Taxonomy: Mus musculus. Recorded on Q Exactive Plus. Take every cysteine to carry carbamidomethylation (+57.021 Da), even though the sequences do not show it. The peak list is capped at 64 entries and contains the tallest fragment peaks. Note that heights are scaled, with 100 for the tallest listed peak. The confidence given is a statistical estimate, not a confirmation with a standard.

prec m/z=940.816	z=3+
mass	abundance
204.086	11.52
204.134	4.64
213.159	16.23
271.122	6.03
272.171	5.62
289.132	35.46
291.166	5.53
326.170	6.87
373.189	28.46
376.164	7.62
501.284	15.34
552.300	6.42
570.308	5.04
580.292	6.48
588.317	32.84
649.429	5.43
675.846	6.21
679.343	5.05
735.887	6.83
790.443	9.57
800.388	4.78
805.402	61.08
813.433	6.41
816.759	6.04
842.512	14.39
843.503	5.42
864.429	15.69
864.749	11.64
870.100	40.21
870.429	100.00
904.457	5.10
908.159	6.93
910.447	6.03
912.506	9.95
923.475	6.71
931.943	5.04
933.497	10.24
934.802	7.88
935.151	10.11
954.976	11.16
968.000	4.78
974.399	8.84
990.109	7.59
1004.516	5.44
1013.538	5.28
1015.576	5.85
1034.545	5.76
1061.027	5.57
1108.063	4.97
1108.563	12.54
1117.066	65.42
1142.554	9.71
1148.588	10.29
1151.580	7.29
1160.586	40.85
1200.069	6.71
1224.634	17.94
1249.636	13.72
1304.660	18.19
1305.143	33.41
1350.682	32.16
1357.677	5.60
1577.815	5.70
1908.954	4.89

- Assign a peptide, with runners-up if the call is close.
  VLCKSPQVTTENITTNTKPQTSTSGK (99%)

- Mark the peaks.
  m/z 204.134: y2
m/z 291.166: y3
m/z 580.292: y6
m/z 805.402: y8
m/z 933.497: y9
m/z 1034.545: y10
m/z 1148.588: y11
m/z 1249.636: y12
m/z 1350.682: y13
m/z 675.846: y13++
m/z 1577.815: y15
m/z 904.457: y17++
m/z 1908.954: y18
m/z 954.976: y18++
m/z 1004.516: y19++
m/z 1117.066: y21++
m/z 1160.586: y22++
m/z 1224.634: y23++
m/z 816.759: y23+++
m/z 1304.660: y24++
m/z 870.100: y24+++
m/z 213.159: b2
m/z 373.189: b3
m/z 501.284: b4
m/z 588.317: b5
m/z 813.433: b7
m/z 912.506: b8
m/z 1013.538: b9
m/z 1357.677: b12
m/z 679.343: b12++
m/z 735.887: b13++
m/z 1108.063: y21-H2O++
m/z 1108.563: y21-NH3++
m/z 1151.580: y22-H2O++
m/z 570.308: b5-H2O
m/z 934.802: precursor-H2O+++
m/z 935.151: precursor-NH3+++
m/z 289.132: internal CK
m/z 376.164: internal CKS
m/z 870.429: y24+++ isotope
m/z 1305.143: y24++ isotope